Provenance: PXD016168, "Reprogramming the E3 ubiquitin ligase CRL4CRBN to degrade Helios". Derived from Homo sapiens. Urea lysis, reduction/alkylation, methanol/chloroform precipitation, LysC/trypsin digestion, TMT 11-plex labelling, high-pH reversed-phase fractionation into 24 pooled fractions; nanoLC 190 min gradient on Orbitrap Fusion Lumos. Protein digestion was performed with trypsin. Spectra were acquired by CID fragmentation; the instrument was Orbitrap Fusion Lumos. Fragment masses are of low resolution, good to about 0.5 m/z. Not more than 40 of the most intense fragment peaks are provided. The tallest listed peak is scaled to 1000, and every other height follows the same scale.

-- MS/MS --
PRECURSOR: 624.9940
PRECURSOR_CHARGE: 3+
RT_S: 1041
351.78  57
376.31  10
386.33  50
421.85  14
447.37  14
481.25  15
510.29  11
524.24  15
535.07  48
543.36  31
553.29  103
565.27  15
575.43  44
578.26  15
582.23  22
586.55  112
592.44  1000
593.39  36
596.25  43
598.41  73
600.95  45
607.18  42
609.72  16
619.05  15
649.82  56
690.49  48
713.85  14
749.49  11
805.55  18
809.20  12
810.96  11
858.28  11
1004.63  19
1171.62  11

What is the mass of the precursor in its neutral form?
Mass (neutral) 1871.960 Da, computed as (m/z − 1.00728) × 3.

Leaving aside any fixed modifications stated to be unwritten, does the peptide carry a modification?
Yes (a TMT 6/10/11-plex tag on the N-terminus, a TMT 6/10/11-plex tag on K1, phosphorylation on S3 and a TMT 6/10/11-plex tag on K10).

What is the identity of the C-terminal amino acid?
It is lysine (K).

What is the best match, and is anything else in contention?
* [TMT6plex]-K[TMT6plex]DS[Phospho]AQDDQAK[TMT6plex] (confidence 99%)

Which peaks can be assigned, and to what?
351.78 [b2^2+] | 386.33 [b3-H3PO4^2+] | 535.07 [b5^2+] | 543.36 [b6-H3PO4^2+] | 575.43 [y3] | 586.55 [y8^2+] | 600.95 [b7-H3PO4^2+] | 649.82 [b7^2+] | 690.49 [y4] | 805.55 [y5] | 1004.63 [y7] | 1171.62 [y8]

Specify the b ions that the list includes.
b2, b5 and b7.

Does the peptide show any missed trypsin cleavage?
1 missed, following K1.